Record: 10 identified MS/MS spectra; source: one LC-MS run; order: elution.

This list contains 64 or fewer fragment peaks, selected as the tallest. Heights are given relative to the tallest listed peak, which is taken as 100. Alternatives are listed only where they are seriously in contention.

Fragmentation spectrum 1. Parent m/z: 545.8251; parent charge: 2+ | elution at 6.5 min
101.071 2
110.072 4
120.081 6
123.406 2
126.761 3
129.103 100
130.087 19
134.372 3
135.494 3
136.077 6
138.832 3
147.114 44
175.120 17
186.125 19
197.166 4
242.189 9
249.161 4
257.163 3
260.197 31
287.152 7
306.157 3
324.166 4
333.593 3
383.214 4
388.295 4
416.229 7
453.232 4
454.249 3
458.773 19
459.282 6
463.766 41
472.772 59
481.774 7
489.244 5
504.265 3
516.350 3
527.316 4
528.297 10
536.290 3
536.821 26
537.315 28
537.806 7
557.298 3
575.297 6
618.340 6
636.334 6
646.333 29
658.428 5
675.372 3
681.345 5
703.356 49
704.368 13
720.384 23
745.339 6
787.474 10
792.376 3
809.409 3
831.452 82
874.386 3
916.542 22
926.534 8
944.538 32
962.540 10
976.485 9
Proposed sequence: FREAAAGKLK (prob. 0.99)
Annotation: 147.114 (y1); 260.197 (y2); 388.295 (y3); 516.350 (y5); 658.428 (y7); 787.474 (y8); 504.265 (b4); 575.297 (b5); 646.333 (b6); 703.356 (b7); 831.452 (b8); 416.229 (b8^2); 944.538 (b9); 472.772 (b9^2); 129.103 (y1-18); 130.087 (y1-17); 242.189 (y2-18); 287.152 (b2-17); 926.534 (b9-18); 463.766 (b9-18^2); 618.340 (a6); 916.542 (a9); 536.821 (precursor-18^2); 537.315 (precursor-17^2); 186.125 (GK internal); 257.163 (AGK internal); 120.081 (imm. F)

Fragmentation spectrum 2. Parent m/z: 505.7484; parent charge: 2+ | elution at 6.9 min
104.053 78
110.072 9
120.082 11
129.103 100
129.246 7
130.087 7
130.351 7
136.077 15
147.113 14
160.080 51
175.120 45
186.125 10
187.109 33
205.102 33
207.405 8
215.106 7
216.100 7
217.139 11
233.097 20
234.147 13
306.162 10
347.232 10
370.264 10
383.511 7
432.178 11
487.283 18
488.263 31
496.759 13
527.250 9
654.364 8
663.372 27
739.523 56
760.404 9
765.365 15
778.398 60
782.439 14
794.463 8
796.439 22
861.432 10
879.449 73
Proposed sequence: MTDTNTLSK (prob. 0.99)
Annotation: 147.113 (y1); 234.147 (y2); 347.232 (y3); 663.372 (y6); 778.398 (y7); 879.449 (y8); 233.097 (b2); 129.103 (y1-18); 130.087 (y1-17); 861.432 (y8-18); 205.102 (a2); 432.178 (TDTN internal); 104.053 (imm. M)

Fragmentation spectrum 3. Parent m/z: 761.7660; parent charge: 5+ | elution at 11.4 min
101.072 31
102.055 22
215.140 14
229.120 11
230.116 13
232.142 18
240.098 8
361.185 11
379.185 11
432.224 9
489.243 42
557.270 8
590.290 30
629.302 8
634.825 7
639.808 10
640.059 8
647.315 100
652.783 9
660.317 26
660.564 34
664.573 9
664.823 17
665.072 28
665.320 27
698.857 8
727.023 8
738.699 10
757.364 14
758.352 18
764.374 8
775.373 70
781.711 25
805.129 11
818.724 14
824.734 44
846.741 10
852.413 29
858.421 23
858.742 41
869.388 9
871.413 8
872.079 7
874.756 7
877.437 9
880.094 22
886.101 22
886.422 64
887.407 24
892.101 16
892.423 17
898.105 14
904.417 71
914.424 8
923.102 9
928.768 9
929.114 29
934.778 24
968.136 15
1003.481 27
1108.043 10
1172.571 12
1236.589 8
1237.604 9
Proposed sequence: ELGGNGRKEAGQAQMNKGAGTSAEETTQVEQGTGAEGR (prob. 0.90)
Annotation: 232.142 (y2); 361.185 (y3); 432.224 (y4); 489.243 (y5); 590.290 (y6); 647.315 (y7); 775.373 (y8); 904.417 (y9); 1003.481 (y10); 634.825 (b13^2); 698.857 (b14^2); 764.374 (b15^2); 738.699 (b23^3); 781.711 (b24^3); 1236.589 (b25^2); 824.734 (b25^3); 892.101 (b27^3); 934.778 (b28^3); 629.302 (y7-18); 757.364 (y8-18); 379.185 (y8-18^2); 557.270 (y11-18^2); 102.055 (a1); 215.140 (a2); 229.120 (VE internal); 230.116 (TQ internal); 101.072 (imm. Q)

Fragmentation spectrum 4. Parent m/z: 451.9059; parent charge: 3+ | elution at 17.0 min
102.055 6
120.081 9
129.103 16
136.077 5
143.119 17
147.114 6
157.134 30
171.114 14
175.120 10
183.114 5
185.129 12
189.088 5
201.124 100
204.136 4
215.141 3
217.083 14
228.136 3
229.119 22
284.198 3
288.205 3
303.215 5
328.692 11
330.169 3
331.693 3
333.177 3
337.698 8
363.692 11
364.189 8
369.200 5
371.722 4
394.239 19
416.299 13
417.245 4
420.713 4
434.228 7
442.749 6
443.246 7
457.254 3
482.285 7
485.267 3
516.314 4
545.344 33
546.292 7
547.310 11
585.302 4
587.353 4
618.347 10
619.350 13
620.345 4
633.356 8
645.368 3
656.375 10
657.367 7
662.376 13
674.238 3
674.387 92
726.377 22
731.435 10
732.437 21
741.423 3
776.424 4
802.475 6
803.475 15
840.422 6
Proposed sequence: ALSELNPM(ox)LGHR (prob. 0.90)
Annotation: 175.120 (y1); 369.200 (y3); 482.285 (y4); 726.377 (y6); 363.692 (y6^2); 840.422 (y7); 420.713 (y7^2); 185.129 (b2); 662.376 (y6-64); 331.693 (y6-64^2); 776.424 (y7-64); 157.134 (a2); 102.055 (imm. E)
Apparently also in the isolation window: VALALTEGK, charge 2, m/z 451.27; its peaks: 147.114 (y1); 171.114 (b2); 204.136 (y2); 284.198 (b3); 333.177 (y3); 434.228 (y4); 547.310 (y5); 618.347 (y6); 731.435 (y7); 802.475 (y8)

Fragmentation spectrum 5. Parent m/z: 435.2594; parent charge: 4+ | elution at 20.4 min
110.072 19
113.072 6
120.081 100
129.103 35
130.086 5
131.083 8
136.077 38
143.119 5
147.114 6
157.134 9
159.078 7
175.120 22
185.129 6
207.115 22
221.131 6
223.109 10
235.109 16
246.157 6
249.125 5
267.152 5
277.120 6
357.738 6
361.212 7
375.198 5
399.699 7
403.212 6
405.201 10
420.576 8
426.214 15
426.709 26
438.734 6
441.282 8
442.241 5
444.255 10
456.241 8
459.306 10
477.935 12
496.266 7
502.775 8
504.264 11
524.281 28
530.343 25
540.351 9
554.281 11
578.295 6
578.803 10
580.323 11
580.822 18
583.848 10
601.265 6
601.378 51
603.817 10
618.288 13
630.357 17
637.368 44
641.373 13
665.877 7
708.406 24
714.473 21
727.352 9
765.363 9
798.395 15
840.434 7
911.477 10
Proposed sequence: IAGRQDVGNLLAAGVKR (prob. 0.90)
Annotation: 175.120 (y1); 459.306 (y4); 530.343 (y5); 601.378 (y6); 714.473 (y7); 357.738 (y7^2); 185.129 (b2); 911.477 (b9); 456.241 (b9^2); 504.264 (b10-17^2); 157.134 (a2)

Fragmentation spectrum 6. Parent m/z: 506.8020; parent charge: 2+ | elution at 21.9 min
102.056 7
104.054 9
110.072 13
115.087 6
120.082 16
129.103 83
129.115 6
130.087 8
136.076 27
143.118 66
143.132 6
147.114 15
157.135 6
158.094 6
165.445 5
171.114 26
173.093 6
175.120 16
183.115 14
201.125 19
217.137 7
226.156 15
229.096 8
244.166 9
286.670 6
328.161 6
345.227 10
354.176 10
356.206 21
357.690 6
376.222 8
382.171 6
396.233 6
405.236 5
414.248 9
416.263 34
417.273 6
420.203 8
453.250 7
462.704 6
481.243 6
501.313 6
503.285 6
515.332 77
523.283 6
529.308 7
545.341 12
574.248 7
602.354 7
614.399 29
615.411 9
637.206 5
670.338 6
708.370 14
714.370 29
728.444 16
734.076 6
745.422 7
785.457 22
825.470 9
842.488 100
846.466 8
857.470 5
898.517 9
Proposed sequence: GLGGNVVAGLR (prob. 0.99)
Annotation: 175.120 (y1); 345.227 (y3); 416.263 (y4); 515.332 (y5); 614.399 (y6); 728.444 (y7); 842.488 (y9); 171.114 (b2); 158.094 (y1-17); 825.470 (y9-17); 382.171 (b5-17); 481.243 (b6-17); 708.370 (b9-17); 143.118 (a2); 229.096 (GGN internal); 328.161 (GGNV internal); 129.115 (imm. R)

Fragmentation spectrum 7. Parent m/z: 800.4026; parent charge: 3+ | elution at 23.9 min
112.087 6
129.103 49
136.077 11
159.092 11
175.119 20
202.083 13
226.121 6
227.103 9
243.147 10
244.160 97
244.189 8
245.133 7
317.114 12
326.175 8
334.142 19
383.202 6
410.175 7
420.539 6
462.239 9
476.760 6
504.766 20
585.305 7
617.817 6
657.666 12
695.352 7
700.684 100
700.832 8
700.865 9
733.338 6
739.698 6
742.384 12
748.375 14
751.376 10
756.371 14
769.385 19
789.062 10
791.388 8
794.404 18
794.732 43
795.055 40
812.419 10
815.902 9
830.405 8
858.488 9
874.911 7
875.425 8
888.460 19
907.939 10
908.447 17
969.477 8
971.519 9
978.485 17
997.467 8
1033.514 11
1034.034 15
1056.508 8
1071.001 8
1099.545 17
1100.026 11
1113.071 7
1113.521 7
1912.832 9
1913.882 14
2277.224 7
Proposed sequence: LADERGVFPNYEGSVYDGVRR (prob. 0.90)
Annotation: 175.119 (y1); 244.160 (y4^2); 383.202 (y6^2); 504.766 (y9^2); 756.371 (y13^2); 907.939 (y16^2); 700.684 (y18^3); 585.305 (b5); 888.460 (b8); 1099.545 (b10); 748.375 (y6-17); 794.404 (precursor-18^3); 794.732 (precursor-17^3); 112.087 (imm. R-17); 136.077 (imm. Y); 908.447 (y16^2 13C)

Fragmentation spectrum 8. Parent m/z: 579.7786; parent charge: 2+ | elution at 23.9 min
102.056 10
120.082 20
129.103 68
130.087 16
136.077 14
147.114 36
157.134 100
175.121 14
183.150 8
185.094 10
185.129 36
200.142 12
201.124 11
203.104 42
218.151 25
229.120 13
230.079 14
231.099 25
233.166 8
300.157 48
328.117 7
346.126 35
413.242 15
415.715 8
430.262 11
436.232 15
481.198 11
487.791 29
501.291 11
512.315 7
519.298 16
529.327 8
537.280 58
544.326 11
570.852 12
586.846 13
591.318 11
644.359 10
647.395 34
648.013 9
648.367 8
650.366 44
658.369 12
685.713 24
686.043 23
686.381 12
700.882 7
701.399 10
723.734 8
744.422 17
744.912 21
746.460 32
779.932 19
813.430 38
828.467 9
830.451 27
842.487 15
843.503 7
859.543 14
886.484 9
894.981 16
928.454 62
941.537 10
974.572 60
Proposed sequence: TEDYITGRFG (prob. 0.99)
Annotation: 436.232 (y4); 537.280 (y5); 650.366 (y6); 813.430 (y7); 928.454 (y8); 231.099 (b2); 346.126 (b3); 328.117 (b3-18); 203.104 (a2); 102.056 (imm. E); 120.082 (imm. F); 136.077 (imm. Y)
Apparently also in the isolation window: AIDLVKMAVAK, charge 2, m/z 579.85; its peaks: 147.114 (y1); 185.129 (b2); 218.151 (y2); 300.157 (b3); 413.242 (b4); 519.298 (y5); 647.395 (y6); 746.460 (y7); 842.487 (b8); 859.543 (y8); 974.572 (y9)

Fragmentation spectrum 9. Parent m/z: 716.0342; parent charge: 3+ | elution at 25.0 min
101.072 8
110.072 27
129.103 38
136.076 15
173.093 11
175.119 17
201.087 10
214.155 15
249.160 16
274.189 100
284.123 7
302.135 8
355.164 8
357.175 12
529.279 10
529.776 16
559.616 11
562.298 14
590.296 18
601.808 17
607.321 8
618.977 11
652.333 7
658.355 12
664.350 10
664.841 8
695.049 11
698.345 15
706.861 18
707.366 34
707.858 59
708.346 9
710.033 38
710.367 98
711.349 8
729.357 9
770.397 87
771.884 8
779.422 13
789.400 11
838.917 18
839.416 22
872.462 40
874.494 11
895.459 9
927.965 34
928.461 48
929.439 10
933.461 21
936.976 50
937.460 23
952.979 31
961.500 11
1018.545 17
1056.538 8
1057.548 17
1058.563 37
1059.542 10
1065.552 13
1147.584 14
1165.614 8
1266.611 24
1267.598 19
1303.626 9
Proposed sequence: QLDLHPDELSRIPEGGDVR (prob. 0.90)
Annotation: 175.119 (y1); 274.189 (y2); 729.357 (y7); 664.350 (y12^2); 770.397 (y14^2); 838.917 (y15^2); 895.459 (y16^2); 952.979 (y17^2); 357.175 (b3); 607.321 (b5); 936.976 (b17^2); 711.349 (y7-18); 590.296 (b5-17); 927.965 (b17-18^2); 928.461 (b17-17^2); 101.072 (a1); 214.155 (a2); 710.033 (precursor-18^3); 710.367 (precursor-17^3); 284.123 (PEG internal); 698.345 (PDELSR internal); 110.072 (imm. H); 839.416 (y15^2 13C)

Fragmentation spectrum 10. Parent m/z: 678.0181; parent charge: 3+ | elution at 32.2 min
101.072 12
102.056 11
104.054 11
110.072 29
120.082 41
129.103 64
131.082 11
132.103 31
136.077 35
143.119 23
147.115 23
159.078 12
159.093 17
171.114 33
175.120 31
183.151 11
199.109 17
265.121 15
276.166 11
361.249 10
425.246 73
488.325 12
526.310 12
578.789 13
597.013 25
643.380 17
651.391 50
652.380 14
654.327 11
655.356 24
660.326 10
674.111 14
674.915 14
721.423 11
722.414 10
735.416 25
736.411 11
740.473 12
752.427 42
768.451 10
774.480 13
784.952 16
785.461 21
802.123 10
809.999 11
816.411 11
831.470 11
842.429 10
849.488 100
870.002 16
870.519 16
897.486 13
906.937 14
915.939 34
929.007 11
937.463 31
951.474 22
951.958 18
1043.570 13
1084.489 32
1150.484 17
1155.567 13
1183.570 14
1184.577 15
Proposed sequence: FEQWHELGGVPTYVLTR (prob. 0.90)
Annotation: 175.120 (y1); 276.166 (y2); 488.325 (y4); 651.391 (y5); 752.427 (y6); 849.488 (y7); 425.246 (y7^2); 1084.489 (b9); 1183.570 (b10); 735.416 (y6-17); 831.470 (y7-18); 1155.567 (a10); 101.072 (imm. Q); 102.056 (imm. E); 110.072 (imm. H); 120.082 (imm. F); 136.077 (imm. Y); 159.093 (imm. W); 1184.577 (b10 13C)

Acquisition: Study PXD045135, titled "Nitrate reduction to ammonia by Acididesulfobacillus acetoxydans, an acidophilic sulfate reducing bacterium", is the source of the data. Material from Acididesulfobacillus acetoxydans was analysed. Cells sonicated, proteins reduced, alkylated, captured by protein aggregation capture, trypsin digested, C8 cleanup; nanoLC EASY-nLC1000 C18 50 min gradient, Orbitrap Exploris 480 DDA, MaxQuant LFQ. Experimental condition: strain: DSM 29876; material: cells; medium: anoxic basal medium with glycerol and yeast extract; time: mid-exponential phase; treatment: sulfate as electron acceptor (20 mM sulfate). Proteins were subjected to digestion with trypsin. Instrument: Orbitrap Exploris 480, HCD.